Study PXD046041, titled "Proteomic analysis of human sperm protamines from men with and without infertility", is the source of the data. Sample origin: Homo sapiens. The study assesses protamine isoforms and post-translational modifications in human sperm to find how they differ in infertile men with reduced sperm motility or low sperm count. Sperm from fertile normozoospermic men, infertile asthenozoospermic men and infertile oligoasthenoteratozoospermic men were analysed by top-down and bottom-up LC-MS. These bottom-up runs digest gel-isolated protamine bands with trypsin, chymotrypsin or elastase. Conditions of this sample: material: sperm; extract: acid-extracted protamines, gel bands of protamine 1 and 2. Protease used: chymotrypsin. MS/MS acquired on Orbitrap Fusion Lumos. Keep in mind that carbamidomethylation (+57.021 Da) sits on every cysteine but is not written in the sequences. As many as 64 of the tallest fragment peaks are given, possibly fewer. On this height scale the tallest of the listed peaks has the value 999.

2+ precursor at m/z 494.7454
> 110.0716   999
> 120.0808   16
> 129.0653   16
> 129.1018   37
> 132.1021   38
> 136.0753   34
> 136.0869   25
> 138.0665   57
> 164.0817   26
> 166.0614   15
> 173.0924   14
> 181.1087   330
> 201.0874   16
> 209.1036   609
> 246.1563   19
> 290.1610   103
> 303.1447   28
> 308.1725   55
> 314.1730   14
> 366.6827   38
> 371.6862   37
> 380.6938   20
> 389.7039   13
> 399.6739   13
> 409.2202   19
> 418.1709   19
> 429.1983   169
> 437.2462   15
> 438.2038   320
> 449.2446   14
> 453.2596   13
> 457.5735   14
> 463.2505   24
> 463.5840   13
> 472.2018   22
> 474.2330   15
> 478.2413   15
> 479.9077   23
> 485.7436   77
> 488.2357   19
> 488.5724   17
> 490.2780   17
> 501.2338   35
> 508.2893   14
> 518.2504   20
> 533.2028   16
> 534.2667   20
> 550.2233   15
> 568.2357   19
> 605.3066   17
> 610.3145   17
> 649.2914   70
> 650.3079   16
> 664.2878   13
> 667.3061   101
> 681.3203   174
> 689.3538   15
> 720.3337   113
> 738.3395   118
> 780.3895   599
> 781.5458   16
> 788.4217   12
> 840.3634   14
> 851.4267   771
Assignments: 132.1021 y1+ +L, 681.3203 y5+, 780.3895 y6+ +V, 851.4267 y7+ +A, 209.1036 b2+ +HA, 308.1725 b3+ +V, 314.1730 b5++ +YR, 371.6862 b6++ +D, 429.1983 b7++ +D, 501.2338 y4-NH3+, 664.2878 y5-NH3+, 290.1610 b3-H2O+, 610.3145 b5-NH3+, 840.3634 b7-NH3+, 181.1087 a2+, 485.7436 p-H2O++, 490.2780 internal AVYR, 534.2667 internal VYRD, 550.2233 internal YRDD, 110.0716 Imm-H, 136.0753 Imm-Y
Match: HAVYRDDL
Confidence in the match: confident
Mods: none; Formula: C43H65N13O14; Matched intensity: 74%; Backbone bonds with an ion: 6 of 7; Source protein: Protein S100-A8 (S100A8, P05109); Location: 27-34; Precursor neutral mass: 987.476 Da; Order not fixed by the main ion series: Y4-R5